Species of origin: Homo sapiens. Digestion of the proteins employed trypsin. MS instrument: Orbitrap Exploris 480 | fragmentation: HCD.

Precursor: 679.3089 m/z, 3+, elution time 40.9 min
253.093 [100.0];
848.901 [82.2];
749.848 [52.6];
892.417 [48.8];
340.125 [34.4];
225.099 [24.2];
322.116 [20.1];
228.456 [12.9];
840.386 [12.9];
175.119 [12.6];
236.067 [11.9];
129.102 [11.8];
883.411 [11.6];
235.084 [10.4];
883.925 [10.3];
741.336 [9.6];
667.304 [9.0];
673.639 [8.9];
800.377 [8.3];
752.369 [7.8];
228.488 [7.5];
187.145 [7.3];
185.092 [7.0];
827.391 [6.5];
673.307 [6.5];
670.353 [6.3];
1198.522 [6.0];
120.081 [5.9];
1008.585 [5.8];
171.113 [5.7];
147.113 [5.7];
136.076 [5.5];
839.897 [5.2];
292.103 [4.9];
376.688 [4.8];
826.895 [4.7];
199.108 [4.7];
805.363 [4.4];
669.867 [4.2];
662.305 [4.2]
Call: DHSPTPSVFNSDEERYR (90%)
Modified residues: none; Formula: C86H126N26O32; Intensity explained: 81%; Taxon: Homo sapiens; Stretches of unproven order: D1-H2, P6-D12, E13-Y16
Peaks accounted for:
253.093 [100.0] b2;
848.901 [82.2] y14^2;
749.848 [52.6] y12^2;
892.417 [48.8] y15^2;
340.125 [34.4] b3;
225.099 [24.2] a2;
322.116 [20.1] b3-H2O;
228.456 [12.9] n/a;
840.386 [12.9] y14-NH3^2;
175.119 [12.6] y1;
236.067 [11.9] n/a;
129.102 [11.8] n/a;
883.411 [11.6] y15-H2O^2;
235.084 [10.4] b2-H2O;
883.925 [10.3] n/a;
741.336 [9.6] y12-NH3^2;
667.304 [9.0] n/a;
673.639 [8.9] prec-NH3^3;
800.377 [8.3] y13^2;
752.369 [7.8] y5;
228.488 [7.5] n/a;
187.145 [7.3] n/a;
185.092 [7.0] int SP;
827.391 [6.5] n/a;
673.307 [6.5] prec-H2O^3;
670.353 [6.3] n/a;
1198.522 [6.0] y9-NH3;
120.081 [5.9] Imm-F;
1008.585 [5.8] n/a;
171.113 [5.7] int PT-CO;
147.113 [5.7] n/a;
136.076 [5.5] Imm-Y;
839.897 [5.2] y14-H2O^2;
292.103 [4.9] n/a;
376.688 [4.8] y5^2;
826.895 [4.7] n/a;
199.108 [4.7] int PT;
805.363 [4.4] n/a;
669.867 [4.2] n/a;
662.305 [4.2] n/a